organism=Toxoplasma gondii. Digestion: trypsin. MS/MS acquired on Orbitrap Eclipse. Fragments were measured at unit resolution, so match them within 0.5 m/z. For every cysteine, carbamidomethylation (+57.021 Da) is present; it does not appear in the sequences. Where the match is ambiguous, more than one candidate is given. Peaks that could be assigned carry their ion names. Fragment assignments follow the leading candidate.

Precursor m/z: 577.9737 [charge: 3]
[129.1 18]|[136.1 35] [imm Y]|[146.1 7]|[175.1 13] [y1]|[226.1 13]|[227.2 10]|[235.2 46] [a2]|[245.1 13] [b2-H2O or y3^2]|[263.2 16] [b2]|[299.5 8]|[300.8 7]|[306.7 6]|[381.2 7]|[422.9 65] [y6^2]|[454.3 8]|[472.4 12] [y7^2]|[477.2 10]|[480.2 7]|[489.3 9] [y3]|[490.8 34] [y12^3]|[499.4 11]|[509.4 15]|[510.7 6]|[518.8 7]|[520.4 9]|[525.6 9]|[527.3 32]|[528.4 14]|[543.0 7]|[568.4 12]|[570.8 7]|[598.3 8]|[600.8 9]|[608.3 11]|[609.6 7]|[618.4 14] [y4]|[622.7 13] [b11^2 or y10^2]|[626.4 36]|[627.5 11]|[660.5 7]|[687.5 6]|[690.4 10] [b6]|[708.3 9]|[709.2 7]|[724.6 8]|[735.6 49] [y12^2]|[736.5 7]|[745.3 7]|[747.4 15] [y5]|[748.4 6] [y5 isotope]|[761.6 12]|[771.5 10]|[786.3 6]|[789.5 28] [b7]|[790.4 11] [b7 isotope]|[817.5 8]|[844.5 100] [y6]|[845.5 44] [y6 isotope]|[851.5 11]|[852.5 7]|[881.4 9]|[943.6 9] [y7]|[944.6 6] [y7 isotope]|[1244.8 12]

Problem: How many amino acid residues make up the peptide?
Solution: 14 residues.

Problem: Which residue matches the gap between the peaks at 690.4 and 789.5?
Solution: The gap equals 99.1 and corresponds to valine (V), which has a residue mass of 99.1.

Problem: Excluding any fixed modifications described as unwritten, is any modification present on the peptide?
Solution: No reportable modification.

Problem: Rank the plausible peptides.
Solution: {"YVPKDSVVPEEWKR": 0.99}

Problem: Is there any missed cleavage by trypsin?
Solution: It contains 2, located after K4 and K13.